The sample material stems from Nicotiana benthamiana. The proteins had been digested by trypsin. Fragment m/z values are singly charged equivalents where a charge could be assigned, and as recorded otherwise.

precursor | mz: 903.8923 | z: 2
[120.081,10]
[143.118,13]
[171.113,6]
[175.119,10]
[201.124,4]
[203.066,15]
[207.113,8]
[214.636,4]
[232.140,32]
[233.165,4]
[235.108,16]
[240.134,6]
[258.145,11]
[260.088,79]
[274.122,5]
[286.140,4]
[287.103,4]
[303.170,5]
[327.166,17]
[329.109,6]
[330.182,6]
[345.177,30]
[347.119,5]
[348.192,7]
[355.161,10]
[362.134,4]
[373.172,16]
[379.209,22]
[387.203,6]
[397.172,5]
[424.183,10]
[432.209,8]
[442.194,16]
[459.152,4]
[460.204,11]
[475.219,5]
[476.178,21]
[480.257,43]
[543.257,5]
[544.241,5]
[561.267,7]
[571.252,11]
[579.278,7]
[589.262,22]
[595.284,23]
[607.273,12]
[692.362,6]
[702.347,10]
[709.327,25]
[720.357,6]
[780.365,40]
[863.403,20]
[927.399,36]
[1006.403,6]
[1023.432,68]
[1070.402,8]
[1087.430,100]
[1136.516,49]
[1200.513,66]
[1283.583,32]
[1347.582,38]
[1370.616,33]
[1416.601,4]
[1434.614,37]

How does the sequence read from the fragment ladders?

For the precursor at m/z 903.8923 in charge state 2+, the neutral mass is 1805.770 Da.

y fragments, read from the C-terminus, starting with one water and one proton (19.018):
y1 175.119: +156.101 = R
y2 232.140: +57.021 = G
y3 379.209: +147.069 = F
y4 480.257: +101.048 = T
y5 595.284: +115.027 = D
y6 709.327: +114.043 = N
y7 780.365: +71.038 = A
y8 927.399: +147.034 = M(+15.99)
y9 1087.430: +160.031 = C(+57.02)
y10 1200.513: +113.083 = L/I
y11 1347.582: +147.069 = F
y12 1434.614: +87.032 = S
Gap from the last y ion to MH+: 372.16 = perhaps W + W

Start at 1.007 (a proton) and follow the b series from the N-terminus:
b2 203.066: +202.059 = possibly A + M, or D + S (order not shown)
b3 260.088: +57.022 = G
b4 373.172: +113.084 = L/I
b5 460.204: +87.032 = S
b6 607.273: +147.069 = F
b7 720.357: +113.084 = L/I

That gives <202.059>GLSFLC(cam)M(ox)ANDTFGR; these steps do not settle the rest. L stands for leucine or isoleucine, which have the same mass.

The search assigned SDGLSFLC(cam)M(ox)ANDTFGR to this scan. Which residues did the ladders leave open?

202.059: SD, 202.059 by calculation
Its calculated mass is 1805.771 Da, and the precursor gives 1805.770.

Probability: 99%
Peak assignments:
  175.12 y1 +R
  232.14 y2 +G
  379.21 y3 +F
  480.26 y4 +T
  595.28 y5 +D
  709.33 y6 +N
  780.37 y7 +A
  927.40 y8 +M(ox)
  1087.43 y9 +C(cam)
  1200.51 y10 +L
  1347.58 y11 +F
  1434.61 y12 +S
  203.07 b2 +SD
  260.09 b3 +G
  373.17 b4 +L
  460.20 b5 +S
  607.27 b6 +F
  720.36 b7 +L
  863.40 y8-64
  1023.43 y9-64
  1070.40 y9-17
  1136.52 y10-64
  1283.58 y11-64
  1370.62 y12-64
  1416.60 y12-18
  355.16 b4-18
  442.19 b5-18
  589.26 b6-18
  702.35 b7-18
  345.18 a4
  432.21 a5
  579.28 a6
  692.36 a7
  143.12 int. GL-28
  171.11 int. GL
  201.12 int. LS
  207.11 int. SF-28
  235.11 int. SF
  240.13 int. GLS-18
  258.15 int. GLS
  274.12 int. LC(cam)
  286.14 int. DGL
  330.18 int. LSF-18
  348.19 int. LSF
  120.08 imm F